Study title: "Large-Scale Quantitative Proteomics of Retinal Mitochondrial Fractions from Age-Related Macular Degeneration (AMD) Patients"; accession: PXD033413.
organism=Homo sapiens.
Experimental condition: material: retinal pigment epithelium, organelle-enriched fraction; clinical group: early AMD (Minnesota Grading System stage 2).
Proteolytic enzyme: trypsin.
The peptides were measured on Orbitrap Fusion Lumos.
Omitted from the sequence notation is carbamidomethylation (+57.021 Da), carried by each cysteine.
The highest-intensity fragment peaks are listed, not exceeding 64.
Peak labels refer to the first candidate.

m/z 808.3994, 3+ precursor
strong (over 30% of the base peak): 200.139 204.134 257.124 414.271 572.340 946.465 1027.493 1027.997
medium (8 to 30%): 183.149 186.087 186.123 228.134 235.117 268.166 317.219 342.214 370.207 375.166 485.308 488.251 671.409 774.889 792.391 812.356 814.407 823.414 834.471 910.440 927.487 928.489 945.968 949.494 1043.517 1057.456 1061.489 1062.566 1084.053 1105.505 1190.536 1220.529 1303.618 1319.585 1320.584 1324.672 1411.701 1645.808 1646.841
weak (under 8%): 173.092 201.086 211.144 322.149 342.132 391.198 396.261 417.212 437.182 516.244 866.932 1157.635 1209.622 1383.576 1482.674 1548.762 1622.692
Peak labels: 183.149 (int PI-CO), 186.087 (int AN), 186.123 (y2-H2O), 200.139 (int NL-CO), 204.134 (y2), 211.144 (int PI), 228.134 (int NL), 235.117 (int PH), 257.124 (b3), 268.166 (int PIG), 317.219 (y3), 322.149 (int SPH), 342.214 (a4), 370.207 (b4), 391.198 (int NLY), 396.261 (y4-H2O), 414.271 (y4), 485.308 (y5), 516.244 (b5-NH3), 572.340 (y6), 671.409 (y7), 774.889 (y14++), 814.407 (y15-H2O++), 823.414 (y15++), 834.471 (y8), 866.932 (y16++), 910.440 (y17++), 945.968 (y18++), 946.465 (y18++ isotope), 949.494 (y9), 1027.493 (y19++), 1027.997 (y19++ isotope), 1062.566 (y10), 1084.053 (y20++), 1324.672 (y12), 1411.701 (y13), 1548.762 (y14), 1645.808 (y15)
Candidate sequences:
1. AANLYASSPHSDFLDYVSAPIGK: 0.99
PTMs: none
Formula: C110H163N27O35
Calculated mass: 2422.1805 Da
Mass error: -1.7 ppm
Bonds covered: 18 of 22
Organism: Homo sapiens
Precursor neutral mass: 2422.176 Da
Order not fixed by the main ion series: A1-N3, D12-F13, G22-K23